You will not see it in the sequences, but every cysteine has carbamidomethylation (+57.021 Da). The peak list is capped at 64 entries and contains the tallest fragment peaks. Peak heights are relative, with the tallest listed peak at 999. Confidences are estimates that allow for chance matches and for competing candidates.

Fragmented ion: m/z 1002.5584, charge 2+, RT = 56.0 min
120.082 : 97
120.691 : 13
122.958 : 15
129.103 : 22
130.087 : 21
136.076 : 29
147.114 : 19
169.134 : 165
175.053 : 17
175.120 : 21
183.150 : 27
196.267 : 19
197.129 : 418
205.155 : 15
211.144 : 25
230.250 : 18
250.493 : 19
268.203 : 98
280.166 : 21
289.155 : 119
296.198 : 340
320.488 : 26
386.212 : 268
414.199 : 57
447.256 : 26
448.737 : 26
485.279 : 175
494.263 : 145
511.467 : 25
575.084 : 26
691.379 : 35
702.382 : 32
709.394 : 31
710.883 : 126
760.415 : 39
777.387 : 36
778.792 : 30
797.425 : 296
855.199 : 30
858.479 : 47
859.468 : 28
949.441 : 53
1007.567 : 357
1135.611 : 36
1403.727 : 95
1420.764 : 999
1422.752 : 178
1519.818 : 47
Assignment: (ac)-FVPVVPTSQPIPSNIPNR
Confidence: very likely
Calculated mass: 2003.0840 Da
Cleavages seen: 8 of 17
Protein: E3 ubiquitin-protein ligase RNF166 (RNF166, Q96A37)
Position in protein: 130-147
Species: Homo sapiens
Marked peaks: 1420.764 = y13+, 197.129 = int VP, 1007.567 = y9+, 296.198 = int VPV, 797.425 = y7+, 386.212 = b3+, 485.279 = b4+, 169.134 = int VP-CO, 710.883 = y13++, 289.155 = b2+, 120.082 = imm(F), 1403.727 = y13-NH3+, 414.199 = int PTSQ, 1519.818 = y14+, 858.479 = y16++, 760.415 = y14++, 1135.611 = y10+, 702.382 = y13-NH3++, 183.150 = int PI-CO, 211.144 = int PI, 175.120 = y1+

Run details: The origin of the sample is Homo sapiens. Enzyme used for proteolysis: trypsin. Frag. method: HCD.